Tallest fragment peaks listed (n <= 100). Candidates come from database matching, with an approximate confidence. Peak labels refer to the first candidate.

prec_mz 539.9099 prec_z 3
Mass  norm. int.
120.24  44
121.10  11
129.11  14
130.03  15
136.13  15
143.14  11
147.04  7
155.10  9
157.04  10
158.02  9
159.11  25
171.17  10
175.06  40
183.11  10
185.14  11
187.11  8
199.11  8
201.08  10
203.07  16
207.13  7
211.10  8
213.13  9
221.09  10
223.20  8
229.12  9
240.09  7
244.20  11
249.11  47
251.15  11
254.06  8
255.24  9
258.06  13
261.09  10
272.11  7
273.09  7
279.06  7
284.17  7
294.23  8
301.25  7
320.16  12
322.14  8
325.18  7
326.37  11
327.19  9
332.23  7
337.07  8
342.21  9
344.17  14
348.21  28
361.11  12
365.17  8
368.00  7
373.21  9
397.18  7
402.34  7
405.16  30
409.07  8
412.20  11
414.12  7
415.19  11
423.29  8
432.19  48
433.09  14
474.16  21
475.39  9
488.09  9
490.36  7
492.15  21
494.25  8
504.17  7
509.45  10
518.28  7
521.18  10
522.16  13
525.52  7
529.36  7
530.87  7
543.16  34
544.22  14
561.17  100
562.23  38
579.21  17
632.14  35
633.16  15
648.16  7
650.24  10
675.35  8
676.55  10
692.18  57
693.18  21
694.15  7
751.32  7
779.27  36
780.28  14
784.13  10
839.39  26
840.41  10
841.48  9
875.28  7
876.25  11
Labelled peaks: y1 = 175.06; y2 = 361.11; y3 = 432.19; y4 = 561.17; y5 = 692.18; y6 = 839.39; b2 = 249.11; b3 = 348.21; b4 = 405.16; b4 2+ = 203.07; b5 = 492.15; b6 = 579.21; b7 = 650.24; b8 = 779.27; b10 2+ = 529.36; y1-H2O = 157.04; y2-NH3 = 344.17; y3-NH3 = 415.19; y5-NH3 = 675.35; b5-H2O = 474.16; a2 = 221.09; a3 = 320.16; immonium F = 120.24; immonium W = 159.11; y3 iso1 = 433.09; y4 iso1 = 562.23; y5 iso1 = 693.18; b8 iso1 = 780.28; y6 iso1 = 840.41
Peptide: (pyro)-QHVGSSAEFMEAWR (confidence 99%)
Molecular formula: C71H100N20O22S; Calculated mass: 1616.7042 Da; Explained intensity: 52%; Source protein: Calretinin (Calb2, Q08331); Organism: Mus musculus

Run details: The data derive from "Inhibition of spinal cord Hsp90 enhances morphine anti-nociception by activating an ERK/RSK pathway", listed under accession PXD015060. The sample under study is from Mus musculus. Sample details: material: spinal cord lysate; extract: SDS-PAGE gel slice, in-gel trypsin digest. Measured on Orbitrap Fusion Lumos. Fragment masses are of low resolution, good to about 0.5 m/z.